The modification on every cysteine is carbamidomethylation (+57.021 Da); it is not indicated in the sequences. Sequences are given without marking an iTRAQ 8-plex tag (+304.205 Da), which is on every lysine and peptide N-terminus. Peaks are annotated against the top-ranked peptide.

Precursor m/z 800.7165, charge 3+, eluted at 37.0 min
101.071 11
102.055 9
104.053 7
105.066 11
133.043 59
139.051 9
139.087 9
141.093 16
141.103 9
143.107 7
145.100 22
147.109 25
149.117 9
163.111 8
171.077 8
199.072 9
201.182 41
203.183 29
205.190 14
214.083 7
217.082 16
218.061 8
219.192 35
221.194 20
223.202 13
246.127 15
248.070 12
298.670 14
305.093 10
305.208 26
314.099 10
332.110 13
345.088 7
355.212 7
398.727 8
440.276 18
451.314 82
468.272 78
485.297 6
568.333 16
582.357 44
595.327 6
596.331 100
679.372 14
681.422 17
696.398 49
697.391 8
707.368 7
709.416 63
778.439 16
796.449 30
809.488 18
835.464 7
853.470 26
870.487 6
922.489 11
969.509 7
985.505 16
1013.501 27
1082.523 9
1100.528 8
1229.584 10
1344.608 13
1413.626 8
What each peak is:
m/z 451.314: y1 +K
m/z 582.357: y2 +M
m/z 696.398: y3 +N
m/z 809.488: y4 +L
m/z 969.509: y5 +C
m/z 468.272: b1 +Y
m/z 596.331: b2 +Q
m/z 709.416: b3 +L
m/z 796.449: b4 +S
m/z 853.470: b5 +G
m/z 1013.501: b6 +C
m/z 1100.528: b7 +S
m/z 1229.584: b8 +E
m/z 1344.608: b9 +D
m/z 679.372: y3-NH3
m/z 778.439: b4-H2O
m/z 835.464: b5-H2O
m/z 1082.523: b7-H2O
m/z 1413.626: b10-H2O
m/z 440.276: a1
m/z 568.333: a2
m/z 681.422: a3
m/z 985.505: a6
m/z 199.072: internal-SE-H2O
m/z 217.082: internal-SE
m/z 218.061: internal-GC
m/z 248.070: internal-CS
m/z 305.093: internal-SGC
m/z 314.099: internal-SED-H2O
m/z 332.110: internal-SED
m/z 101.071: imm Q
m/z 102.055: imm E
m/z 104.053: imm M
m/z 133.043: imm C(cam)
Candidate: YQLSGCSEDSCLNMK, probability 99%
Chemical formula: C85[13C]14H162N26[15N]2O34S3 | Monoisotopic mass: 2399.1381 Da | Explained intensity: 67% | Bonds covered: 14 of 14 | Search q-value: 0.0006 | From protein: von Willebrand factor A domain-containing protein 5A (VWA5A, A0A452FAR3) | Organism: Capra hircus

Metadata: Sample species: Capra hircus. Proteins were subjected to digestion with trypsin. The instrument in this experiment was Q Exactive HF.